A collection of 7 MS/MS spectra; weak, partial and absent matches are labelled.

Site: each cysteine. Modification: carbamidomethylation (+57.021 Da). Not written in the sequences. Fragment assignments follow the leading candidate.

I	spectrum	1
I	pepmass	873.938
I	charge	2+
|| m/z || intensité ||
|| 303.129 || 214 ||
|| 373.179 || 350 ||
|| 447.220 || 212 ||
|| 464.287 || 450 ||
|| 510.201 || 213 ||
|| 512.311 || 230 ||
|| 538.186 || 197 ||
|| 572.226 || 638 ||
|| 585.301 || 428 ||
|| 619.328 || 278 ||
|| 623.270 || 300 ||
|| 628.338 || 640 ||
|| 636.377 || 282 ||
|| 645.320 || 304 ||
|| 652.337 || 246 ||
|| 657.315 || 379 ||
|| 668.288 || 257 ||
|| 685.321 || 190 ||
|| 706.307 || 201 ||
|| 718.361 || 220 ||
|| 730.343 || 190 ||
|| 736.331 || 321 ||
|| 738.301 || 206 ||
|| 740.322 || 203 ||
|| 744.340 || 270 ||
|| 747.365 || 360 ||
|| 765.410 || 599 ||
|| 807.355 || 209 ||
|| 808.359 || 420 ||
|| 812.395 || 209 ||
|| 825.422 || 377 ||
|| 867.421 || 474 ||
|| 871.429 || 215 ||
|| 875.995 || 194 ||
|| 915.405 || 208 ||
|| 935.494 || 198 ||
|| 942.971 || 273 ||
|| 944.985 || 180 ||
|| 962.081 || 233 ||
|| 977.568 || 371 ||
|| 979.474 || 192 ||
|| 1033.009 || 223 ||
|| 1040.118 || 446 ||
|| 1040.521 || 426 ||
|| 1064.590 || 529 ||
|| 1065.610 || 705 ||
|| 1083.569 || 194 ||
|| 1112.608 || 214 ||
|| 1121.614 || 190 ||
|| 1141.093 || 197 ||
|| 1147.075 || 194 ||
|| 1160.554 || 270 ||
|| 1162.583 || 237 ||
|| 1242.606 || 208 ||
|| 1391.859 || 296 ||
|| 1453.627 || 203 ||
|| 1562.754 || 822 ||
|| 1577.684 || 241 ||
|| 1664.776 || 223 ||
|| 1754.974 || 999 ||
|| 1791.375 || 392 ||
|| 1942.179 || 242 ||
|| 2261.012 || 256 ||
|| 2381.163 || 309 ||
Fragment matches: -
Peptide call: not identified

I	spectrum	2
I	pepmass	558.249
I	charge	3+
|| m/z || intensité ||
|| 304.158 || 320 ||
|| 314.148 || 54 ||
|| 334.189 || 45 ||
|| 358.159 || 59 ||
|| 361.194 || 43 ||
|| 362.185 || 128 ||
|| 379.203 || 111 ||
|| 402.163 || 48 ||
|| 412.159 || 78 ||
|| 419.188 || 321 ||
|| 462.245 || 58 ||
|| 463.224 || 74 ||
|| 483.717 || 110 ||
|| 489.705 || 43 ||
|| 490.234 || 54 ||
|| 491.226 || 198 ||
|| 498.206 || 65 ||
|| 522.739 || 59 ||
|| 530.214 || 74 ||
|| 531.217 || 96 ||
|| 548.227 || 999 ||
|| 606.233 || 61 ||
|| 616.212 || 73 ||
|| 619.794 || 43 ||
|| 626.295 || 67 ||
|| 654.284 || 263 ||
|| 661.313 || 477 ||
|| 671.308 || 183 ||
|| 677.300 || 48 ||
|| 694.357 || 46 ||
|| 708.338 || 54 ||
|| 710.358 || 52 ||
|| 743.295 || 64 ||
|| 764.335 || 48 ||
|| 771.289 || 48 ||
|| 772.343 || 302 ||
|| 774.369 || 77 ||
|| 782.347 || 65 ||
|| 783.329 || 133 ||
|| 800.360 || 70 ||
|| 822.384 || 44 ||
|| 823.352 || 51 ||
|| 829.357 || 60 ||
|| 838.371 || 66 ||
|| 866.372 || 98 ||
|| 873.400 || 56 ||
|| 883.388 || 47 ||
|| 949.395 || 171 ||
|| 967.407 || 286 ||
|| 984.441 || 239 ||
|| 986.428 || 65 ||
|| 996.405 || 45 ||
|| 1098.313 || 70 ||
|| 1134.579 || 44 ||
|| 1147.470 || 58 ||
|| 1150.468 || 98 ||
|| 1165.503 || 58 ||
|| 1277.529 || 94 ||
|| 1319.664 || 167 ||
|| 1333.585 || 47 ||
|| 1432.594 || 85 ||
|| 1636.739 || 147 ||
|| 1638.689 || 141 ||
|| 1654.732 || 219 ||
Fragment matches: -
Peptide call: no peptide assigned

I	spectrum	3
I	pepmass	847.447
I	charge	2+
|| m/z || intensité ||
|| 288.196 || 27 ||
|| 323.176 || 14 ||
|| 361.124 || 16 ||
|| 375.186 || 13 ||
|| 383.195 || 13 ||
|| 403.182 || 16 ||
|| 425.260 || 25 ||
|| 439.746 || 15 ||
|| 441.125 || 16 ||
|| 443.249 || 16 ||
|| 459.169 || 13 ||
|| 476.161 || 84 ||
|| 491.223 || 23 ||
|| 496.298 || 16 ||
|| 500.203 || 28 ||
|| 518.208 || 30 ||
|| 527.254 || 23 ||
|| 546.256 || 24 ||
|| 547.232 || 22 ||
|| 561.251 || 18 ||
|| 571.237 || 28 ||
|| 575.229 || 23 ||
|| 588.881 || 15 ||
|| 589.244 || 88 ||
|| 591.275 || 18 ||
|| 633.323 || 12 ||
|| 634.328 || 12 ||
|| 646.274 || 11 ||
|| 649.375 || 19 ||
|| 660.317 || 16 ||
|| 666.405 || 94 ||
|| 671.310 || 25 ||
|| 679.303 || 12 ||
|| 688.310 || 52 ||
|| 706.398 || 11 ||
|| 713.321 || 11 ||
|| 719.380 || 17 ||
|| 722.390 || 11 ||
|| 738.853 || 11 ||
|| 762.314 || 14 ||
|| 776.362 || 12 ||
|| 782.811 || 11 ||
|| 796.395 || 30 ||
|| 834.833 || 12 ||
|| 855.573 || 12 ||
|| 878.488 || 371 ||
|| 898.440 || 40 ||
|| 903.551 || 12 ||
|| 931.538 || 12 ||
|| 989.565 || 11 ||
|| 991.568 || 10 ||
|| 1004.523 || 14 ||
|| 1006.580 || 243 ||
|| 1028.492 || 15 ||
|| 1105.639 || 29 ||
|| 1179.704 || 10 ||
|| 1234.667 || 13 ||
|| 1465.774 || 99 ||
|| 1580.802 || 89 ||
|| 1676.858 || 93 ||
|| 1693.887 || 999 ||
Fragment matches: -
Peptide call: unknown

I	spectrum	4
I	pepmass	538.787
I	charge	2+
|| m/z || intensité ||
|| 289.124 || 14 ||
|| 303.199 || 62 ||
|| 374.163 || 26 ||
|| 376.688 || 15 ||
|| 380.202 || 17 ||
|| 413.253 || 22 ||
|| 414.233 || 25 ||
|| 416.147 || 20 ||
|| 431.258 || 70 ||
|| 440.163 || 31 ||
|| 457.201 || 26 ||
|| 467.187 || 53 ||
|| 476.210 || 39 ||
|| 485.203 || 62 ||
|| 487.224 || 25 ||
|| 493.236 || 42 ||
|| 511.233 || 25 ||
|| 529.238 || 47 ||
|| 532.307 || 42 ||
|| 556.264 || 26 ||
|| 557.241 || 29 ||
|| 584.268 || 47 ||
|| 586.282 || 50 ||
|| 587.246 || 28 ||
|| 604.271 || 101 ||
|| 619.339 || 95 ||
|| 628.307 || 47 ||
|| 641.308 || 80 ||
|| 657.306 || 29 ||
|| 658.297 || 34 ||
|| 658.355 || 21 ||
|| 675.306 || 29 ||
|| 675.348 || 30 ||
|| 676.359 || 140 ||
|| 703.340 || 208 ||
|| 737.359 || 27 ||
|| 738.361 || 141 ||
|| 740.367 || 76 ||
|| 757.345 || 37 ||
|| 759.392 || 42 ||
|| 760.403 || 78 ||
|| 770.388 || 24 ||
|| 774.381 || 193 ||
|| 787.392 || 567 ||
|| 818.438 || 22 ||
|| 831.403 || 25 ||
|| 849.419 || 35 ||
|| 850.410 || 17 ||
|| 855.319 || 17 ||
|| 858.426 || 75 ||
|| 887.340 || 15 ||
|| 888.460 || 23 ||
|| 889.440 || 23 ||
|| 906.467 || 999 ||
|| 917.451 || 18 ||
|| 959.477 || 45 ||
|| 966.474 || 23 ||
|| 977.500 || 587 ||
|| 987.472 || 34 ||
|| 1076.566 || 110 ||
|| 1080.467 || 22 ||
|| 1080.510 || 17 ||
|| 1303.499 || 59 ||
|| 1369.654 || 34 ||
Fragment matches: -
Peptide call: unassigned

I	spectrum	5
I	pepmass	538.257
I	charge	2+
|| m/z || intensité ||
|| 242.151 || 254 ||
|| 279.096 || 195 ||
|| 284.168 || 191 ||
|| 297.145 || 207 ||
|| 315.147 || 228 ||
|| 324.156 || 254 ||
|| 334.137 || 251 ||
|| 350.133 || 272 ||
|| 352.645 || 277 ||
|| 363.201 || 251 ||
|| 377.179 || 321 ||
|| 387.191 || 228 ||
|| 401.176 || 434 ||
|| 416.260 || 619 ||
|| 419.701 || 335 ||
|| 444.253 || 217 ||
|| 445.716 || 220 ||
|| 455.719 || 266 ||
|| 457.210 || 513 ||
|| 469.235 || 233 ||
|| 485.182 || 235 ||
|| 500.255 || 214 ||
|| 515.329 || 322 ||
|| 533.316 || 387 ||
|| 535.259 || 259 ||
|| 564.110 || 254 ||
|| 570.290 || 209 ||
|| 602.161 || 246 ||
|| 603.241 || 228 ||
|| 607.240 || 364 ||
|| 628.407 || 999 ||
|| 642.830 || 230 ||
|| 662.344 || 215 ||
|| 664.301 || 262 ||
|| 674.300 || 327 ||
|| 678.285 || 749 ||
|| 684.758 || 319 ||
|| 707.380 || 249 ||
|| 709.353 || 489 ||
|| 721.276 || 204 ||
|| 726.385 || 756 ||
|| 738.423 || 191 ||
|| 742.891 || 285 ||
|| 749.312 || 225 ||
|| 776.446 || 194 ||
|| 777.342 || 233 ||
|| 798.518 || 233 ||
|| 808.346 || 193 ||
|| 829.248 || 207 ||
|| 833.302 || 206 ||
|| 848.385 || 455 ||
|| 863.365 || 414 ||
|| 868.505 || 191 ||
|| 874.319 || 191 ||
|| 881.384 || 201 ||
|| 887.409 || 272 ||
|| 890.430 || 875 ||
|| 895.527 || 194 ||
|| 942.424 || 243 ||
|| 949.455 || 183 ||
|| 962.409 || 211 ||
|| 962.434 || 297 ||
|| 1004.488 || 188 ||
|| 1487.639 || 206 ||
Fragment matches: -
Peptide call: no reliable match

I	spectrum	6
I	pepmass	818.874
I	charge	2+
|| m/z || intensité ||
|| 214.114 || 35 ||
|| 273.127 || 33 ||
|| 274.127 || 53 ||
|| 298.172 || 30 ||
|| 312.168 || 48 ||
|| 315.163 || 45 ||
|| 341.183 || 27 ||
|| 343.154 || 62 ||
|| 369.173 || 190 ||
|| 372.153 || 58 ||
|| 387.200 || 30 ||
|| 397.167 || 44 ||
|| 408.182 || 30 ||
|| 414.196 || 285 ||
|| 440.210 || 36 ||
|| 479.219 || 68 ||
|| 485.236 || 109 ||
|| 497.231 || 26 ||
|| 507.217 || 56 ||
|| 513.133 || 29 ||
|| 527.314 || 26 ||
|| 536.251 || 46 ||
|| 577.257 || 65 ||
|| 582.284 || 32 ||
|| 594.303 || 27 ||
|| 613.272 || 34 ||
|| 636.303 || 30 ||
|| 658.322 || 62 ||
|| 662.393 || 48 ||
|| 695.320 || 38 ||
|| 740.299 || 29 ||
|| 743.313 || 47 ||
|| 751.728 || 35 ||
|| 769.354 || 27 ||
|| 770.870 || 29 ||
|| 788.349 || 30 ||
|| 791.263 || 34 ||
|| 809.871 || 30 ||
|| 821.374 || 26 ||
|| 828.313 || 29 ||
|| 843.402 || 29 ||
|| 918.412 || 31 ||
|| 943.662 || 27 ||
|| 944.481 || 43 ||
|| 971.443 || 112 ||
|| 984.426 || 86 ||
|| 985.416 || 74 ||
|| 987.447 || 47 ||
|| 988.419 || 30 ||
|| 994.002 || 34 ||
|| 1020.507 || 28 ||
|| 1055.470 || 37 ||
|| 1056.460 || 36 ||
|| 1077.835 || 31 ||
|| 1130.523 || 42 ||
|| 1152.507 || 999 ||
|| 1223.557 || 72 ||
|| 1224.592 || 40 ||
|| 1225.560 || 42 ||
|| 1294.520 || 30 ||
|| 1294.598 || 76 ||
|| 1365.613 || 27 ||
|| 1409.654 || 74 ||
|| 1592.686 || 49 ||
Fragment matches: y7 918.412 | y9 +FS 1152.507 | y10 +A 1223.557 | b3 +CPR 414.196 | b4 +A 485.236 | b9 1056.460 | y8-H2O 987.447 | y8-NH3 988.419 | b3-NH3 397.167 | b7-H2O 788.349 | parent-H2O++ 809.871
Peptide call: CPRAFSSYSCFVR
P(correct): 0.40

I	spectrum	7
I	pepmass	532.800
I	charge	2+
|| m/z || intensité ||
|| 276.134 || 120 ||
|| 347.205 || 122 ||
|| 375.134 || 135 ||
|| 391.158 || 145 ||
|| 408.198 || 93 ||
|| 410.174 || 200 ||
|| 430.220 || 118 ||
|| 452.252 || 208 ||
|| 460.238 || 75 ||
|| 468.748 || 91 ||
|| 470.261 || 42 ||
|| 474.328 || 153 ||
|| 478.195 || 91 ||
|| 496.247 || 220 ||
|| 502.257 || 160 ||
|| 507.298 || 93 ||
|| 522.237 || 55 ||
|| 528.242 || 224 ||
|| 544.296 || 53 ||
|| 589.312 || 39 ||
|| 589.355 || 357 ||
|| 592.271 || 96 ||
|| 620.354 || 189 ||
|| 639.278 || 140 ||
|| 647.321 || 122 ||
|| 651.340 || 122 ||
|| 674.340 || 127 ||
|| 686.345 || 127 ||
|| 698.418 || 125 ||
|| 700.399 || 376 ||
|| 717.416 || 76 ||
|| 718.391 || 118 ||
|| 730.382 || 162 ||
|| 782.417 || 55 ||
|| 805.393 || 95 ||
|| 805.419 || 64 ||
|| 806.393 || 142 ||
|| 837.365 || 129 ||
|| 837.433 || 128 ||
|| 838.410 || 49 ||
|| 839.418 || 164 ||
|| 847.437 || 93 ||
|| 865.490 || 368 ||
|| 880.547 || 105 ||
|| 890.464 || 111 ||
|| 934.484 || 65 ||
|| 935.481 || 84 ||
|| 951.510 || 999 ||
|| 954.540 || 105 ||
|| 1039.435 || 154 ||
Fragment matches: -
Peptide call: unassigned

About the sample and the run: The sample analysed here came from Mus musculus. The peptides come from proteins digested with trypsin. Spectrometer: timsTOF Pro. The software merged each recognised isotope cluster into one peak at charge 1.